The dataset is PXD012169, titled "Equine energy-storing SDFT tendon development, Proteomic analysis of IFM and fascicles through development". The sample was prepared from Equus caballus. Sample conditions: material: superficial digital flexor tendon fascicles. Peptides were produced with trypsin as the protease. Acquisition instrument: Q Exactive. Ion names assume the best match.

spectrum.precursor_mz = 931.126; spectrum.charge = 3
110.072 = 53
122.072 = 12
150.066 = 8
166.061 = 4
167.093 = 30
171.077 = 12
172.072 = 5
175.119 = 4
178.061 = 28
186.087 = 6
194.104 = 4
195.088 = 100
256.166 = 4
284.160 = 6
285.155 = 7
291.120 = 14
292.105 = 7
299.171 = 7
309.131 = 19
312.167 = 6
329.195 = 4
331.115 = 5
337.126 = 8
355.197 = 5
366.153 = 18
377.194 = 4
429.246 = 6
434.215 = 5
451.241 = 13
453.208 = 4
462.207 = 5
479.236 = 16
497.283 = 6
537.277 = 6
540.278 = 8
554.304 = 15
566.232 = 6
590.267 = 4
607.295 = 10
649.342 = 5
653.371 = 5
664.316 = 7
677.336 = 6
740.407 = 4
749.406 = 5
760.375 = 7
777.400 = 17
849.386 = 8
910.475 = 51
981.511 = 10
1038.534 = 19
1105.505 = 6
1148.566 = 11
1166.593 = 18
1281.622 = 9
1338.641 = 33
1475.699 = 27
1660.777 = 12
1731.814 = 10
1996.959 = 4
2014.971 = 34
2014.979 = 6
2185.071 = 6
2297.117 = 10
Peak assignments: 175.119 (y1+ +R), 329.195 (y3+ +GP), 497.283 (y5+ +PA), 554.304 (y6+ +G), 653.371 (y7+ +V), 740.407 (y8+ +S), 910.475 (y10+ +P[+15.9949]G), 981.511 (y11+ +A), 1038.534 (y12+ +G), 1166.593 (y13+ +Q), 1281.622 (y14+ +D), 1338.641 (y15+ +G), 1475.699 (y16+ +H), 1660.777 (y18+ +GQ), 1731.814 (y19+ +A), 2014.971 (y22+ +P[+15.9949]GL), 2185.071 (y24+ +GL), 195.088 (b2+ +GH), 309.131 (b3+ +N), 366.153 (b4+ +G), 479.236 (b5+ +L), 607.295 (b6+ +Q), 664.316 (b7+ +G), 777.400 (b8+ +L), 312.167 (y3-NH3+), 537.277 (y6-NH3+), 1996.959 (y22-H2O+), 291.120 (b3-H2O+), 292.105 (b3-NH3+), 462.207 (b5-NH3+), 590.267 (b6-NH3+), 760.375 (b8-NH3+), 167.093 (a2+), 451.241 (a5+), 749.406 (a8+), 171.077 (internal P[+15.9949]G), 172.072 (internal NG), 186.087 (internal QG), 284.160 (internal GLP[+15.9949]), 285.155 (internal NGL), 299.171 (internal GLQ), 355.197 (internal P[+15.9949]GLA), 540.278 (internal P[+15.9949]GLAGQ), 110.072 (H immonium)
Shortlist:
#1 GHNGLQGLP[+15.9949]GLAGQHGDQGAP[+15.9949]GSVGPAGPR (likely)